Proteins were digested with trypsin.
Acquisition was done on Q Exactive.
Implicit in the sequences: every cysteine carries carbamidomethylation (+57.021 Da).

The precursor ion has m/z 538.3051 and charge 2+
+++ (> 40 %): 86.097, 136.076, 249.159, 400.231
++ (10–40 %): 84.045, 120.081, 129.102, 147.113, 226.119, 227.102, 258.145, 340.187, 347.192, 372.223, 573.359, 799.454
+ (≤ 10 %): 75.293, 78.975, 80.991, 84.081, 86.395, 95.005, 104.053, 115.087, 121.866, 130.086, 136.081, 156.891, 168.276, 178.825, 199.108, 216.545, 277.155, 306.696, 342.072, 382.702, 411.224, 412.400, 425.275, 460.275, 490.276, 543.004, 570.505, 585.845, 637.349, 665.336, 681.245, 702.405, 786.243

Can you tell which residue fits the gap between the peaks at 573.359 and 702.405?
Taking the difference yields 129.046, in agreement with glutamate (E), residue mass 129.043.

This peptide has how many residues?
9 residues in total.

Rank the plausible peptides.
YLPELLAEK, 99%

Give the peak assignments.
imm(E-H2O) 84.045
imm(K-NH3) 84.081
imm(L/I) 86.097
y1-H2O 129.102
y1-NH3 130.086
imm(Y) 136.076
y1 147.113
internal PE-CO 199.108
internal PE 227.102
a2 249.159
y2-H2O 258.145
b2 277.155
internal LPE 340.187
y3 347.192
y7²⁺ 400.231
y4 460.275
y5 573.359
y6 702.405
y7 799.454

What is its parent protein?
KH domain-containing, RNA-binding, signal transduction-associated protein 1 (KHDRBS1, A0A671XDZ3), residues 31 to 39.

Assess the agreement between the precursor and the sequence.
The deviation from the calculated m/z of 538.3053 is -0.4 ppm.

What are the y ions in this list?
y1, y3, y4, y5, y6 and y7.

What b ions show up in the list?
b2.